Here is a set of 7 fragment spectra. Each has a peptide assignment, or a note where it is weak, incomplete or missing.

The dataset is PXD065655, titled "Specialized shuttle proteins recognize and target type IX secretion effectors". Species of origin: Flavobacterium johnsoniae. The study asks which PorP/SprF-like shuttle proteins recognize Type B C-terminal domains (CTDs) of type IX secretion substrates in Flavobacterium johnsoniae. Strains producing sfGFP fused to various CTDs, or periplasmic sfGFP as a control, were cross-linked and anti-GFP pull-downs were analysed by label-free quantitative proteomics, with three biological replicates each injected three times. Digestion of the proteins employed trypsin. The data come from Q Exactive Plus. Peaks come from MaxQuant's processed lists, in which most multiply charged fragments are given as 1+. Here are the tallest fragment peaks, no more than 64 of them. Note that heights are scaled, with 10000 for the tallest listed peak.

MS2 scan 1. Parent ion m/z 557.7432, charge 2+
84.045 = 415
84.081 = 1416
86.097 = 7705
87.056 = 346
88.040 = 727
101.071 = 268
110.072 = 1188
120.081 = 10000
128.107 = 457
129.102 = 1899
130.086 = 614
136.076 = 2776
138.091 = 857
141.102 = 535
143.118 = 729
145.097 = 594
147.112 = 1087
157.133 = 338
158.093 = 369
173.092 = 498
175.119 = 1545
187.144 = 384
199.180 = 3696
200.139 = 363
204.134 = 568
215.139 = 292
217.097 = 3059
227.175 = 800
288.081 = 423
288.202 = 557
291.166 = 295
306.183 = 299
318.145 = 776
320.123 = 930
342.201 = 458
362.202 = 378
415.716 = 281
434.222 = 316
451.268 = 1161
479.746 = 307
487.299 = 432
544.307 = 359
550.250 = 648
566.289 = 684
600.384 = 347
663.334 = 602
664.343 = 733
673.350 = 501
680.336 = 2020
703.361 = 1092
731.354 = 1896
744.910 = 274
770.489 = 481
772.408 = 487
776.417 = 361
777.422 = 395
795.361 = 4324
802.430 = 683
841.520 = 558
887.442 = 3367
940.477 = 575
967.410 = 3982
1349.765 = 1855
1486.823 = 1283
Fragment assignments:
m/z 120.08: imm F
m/z 86.10: imm L/I
m/z 795.36: y6
m/z 967.41: y7
m/z 136.08: imm Y
m/z 680.34: y5
m/z 175.12: y1
m/z 451.27: y3
m/z 320.12: b2
m/z 88.04: imm D
m/z 566.29: y4
m/z 288.20: y2
m/z 288.08: D[+57.0215]D internal
m/z 158.09: y1-NH3
m/z 87.06: imm N
ID: FD[+57.0215]DNDYLR
Probability: 90%

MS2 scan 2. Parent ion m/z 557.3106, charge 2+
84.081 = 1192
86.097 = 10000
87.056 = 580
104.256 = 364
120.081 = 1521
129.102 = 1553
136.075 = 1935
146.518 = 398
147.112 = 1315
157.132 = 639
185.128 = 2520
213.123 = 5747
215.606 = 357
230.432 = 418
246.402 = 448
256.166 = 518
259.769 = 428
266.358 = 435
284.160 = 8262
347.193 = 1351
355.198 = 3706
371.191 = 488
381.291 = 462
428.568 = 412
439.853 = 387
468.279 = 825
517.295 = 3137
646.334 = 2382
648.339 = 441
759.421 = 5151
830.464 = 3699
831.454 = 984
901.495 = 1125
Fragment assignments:
m/z 86.10: imm L/I
m/z 284.16: b3
m/z 213.12: b2
m/z 759.42: y7
m/z 355.20: b4
m/z 830.46: y8
m/z 517.30: y5
m/z 185.13: a2
m/z 646.33: y6
m/z 129.10: y1-H2O
m/z 347.19: y3
m/z 147.11: y1
m/z 84.08: imm K-NH3
m/z 901.50: y9
m/z 468.28: b5
m/z 256.17: a3
m/z 371.19: AIEG internal
ID: [+27.9949]-AIAAIEGIAEK
Probability: 90%

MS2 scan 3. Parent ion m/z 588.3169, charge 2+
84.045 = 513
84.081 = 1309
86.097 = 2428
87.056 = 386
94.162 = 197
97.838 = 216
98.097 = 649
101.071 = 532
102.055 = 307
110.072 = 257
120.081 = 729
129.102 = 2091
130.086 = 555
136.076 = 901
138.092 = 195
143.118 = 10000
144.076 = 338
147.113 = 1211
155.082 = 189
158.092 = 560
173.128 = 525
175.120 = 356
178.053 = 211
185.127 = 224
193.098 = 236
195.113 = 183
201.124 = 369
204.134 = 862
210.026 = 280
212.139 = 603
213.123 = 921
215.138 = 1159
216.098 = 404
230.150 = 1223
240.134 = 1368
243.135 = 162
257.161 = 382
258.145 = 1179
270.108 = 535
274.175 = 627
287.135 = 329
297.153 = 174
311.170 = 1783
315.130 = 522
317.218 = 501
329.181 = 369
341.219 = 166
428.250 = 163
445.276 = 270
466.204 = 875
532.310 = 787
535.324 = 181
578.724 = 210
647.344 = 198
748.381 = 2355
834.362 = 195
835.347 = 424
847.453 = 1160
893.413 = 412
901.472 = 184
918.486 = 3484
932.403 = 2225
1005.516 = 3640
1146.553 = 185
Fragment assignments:
m/z 143.12: a1
m/z 1005.52: y10
m/z 918.49: y9
m/z 86.10: imm L/I
m/z 748.38: y7
m/z 129.10: y1-H2O
m/z 311.17: b3-H2O
m/z 240.13: b2-H2O
m/z 84.08: imm K-NH3
m/z 230.15: a2
m/z 147.11: y1
m/z 258.15: b2
m/z 847.45: y8
m/z 204.13: y2
m/z 532.31: y5
m/z 130.09: y1-NH3
m/z 101.07: imm Q
m/z 173.13: VT-CO internal
m/z 84.05: imm Q-NH3
m/z 317.22: y3
m/z 216.10: SQ internal
m/z 329.18: b3
m/z 201.12: VT internal
m/z 445.28: y4
m/z 428.25: b4
ID: [+57.0215]-ISAVTDSQLGK
Probability: 85%
Alternatives: something else, 15%

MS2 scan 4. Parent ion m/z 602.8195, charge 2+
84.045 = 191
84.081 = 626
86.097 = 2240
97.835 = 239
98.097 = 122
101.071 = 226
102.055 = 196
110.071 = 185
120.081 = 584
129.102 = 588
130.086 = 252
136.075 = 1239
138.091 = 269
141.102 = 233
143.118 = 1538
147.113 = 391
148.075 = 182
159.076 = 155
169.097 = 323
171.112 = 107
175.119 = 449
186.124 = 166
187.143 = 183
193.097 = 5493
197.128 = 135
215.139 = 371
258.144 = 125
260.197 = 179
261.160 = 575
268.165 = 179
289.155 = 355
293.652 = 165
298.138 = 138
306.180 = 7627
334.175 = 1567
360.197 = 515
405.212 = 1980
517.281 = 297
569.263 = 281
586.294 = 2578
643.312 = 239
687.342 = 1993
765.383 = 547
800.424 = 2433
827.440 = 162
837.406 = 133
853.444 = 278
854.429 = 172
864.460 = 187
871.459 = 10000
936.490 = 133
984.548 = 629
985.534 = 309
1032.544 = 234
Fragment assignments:
m/z 871.46: y8
m/z 306.18: a2
m/z 193.10: a1
m/z 586.29: y5
m/z 800.42: y7
m/z 86.10: imm L/I
m/z 687.34: y6
m/z 405.21: b3
m/z 334.18: b2
m/z 136.08: imm Y
m/z 984.55: y9
m/z 360.20: y3
m/z 175.12: y1
m/z 215.14: LT internal
m/z 569.26: y5-NH3
m/z 853.44: y8-H2O
m/z 102.06: imm E
m/z 84.05: imm E-H2O
m/z 187.14: LT-CO internal
m/z 854.43: y8-NH3
m/z 293.65: y5++
m/z 298.14: PEA internal
m/z 197.13: LT-H2O internal
ID: [+57.0215]-YIALTPEANR
Probability: 80%
Alternatives: something else, 20%

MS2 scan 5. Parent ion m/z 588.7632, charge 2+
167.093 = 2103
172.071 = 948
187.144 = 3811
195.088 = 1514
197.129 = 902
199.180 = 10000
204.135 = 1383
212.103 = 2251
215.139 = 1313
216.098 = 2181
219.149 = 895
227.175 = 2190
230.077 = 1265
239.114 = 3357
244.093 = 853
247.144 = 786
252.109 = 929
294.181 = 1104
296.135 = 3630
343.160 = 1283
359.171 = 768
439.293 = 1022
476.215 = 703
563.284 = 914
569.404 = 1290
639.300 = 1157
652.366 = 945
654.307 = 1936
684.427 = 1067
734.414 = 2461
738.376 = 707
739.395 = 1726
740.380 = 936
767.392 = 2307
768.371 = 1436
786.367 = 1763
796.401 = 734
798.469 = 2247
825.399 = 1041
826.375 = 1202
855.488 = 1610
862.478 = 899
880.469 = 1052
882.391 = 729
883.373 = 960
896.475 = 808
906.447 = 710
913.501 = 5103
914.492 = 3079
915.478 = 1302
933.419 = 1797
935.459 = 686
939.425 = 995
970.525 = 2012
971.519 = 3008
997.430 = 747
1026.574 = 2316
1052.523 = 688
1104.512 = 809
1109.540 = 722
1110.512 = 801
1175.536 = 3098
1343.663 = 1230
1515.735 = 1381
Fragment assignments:
m/z 216.10: a2
m/z 786.37: y6
m/z 639.30: y5
m/z 294.18: y2
m/z 244.09: b2
ID: NEFFS[+27.9949]TEFK
Probability: 25%
Alternatives: NEFFST[+27.9949]EFK, 15%; something else, 60%

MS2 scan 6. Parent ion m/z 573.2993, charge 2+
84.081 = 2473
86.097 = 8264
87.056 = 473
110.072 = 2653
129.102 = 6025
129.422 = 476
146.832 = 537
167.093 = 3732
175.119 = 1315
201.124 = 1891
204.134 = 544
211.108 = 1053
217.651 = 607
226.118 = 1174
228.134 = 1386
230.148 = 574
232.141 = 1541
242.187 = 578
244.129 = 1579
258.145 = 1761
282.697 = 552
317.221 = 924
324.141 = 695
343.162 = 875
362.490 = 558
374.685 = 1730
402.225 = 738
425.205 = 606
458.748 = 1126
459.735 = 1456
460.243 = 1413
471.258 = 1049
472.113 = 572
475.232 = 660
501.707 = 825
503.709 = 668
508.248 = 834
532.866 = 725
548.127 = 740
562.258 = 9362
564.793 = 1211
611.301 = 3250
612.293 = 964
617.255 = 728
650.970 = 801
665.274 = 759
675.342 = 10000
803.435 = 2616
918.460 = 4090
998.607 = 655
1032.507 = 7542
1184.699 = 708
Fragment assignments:
m/z 675.34: y5
m/z 562.26: y4
m/z 86.10: imm L/I
m/z 1032.51: y8
m/z 918.46: y7
m/z 803.44: y6
m/z 84.08: imm K-NH3
m/z 201.12: LS internal
m/z 244.13: DK internal
m/z 459.74: y7++
m/z 228.13: b2
m/z 175.12: y1
m/z 564.79: parent-NH3++
m/z 211.11: b2-NH3
m/z 471.26: b4
m/z 343.16: b3
m/z 508.25: y8-NH3++
m/z 402.23: y6++
m/z 475.23: y3
m/z 242.19: KL internal
m/z 87.06: imm N
ID: INDKLSQD[+57.0215]R
Probability: 70%
Alternatives: something else, 30%

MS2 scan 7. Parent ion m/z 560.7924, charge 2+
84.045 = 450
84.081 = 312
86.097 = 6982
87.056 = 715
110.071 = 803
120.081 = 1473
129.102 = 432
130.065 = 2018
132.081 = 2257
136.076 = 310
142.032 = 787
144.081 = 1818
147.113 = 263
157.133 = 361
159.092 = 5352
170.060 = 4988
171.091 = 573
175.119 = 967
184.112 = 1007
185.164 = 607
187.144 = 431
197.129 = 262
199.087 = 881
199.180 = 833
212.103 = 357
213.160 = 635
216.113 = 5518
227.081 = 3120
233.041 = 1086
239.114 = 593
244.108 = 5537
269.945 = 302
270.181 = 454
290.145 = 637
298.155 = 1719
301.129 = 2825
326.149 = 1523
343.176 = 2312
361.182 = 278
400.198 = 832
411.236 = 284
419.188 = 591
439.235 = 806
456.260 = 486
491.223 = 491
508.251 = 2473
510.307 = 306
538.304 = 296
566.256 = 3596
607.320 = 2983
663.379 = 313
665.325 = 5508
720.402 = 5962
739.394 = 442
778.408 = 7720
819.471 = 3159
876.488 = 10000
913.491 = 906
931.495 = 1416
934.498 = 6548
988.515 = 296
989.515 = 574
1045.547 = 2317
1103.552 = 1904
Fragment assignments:
m/z 778.41: y6
m/z 86.10: imm L/I
m/z 934.50: y8
m/z 244.11: b2
m/z 216.11: a2
m/z 665.33: y5
m/z 159.09: imm W
m/z 566.26: y4
m/z 343.18: b3
m/z 120.08: imm F
m/z 290.15: y2
m/z 213.16: VL internal
m/z 185.16: VL-CO internal
m/z 419.19: y3
m/z 456.26: b4
m/z 270.18: GVL internal
m/z 84.05: imm E-H2O
ID: WGVLVFERD
Probability: 99%
Termini: one end was not made by the enzyme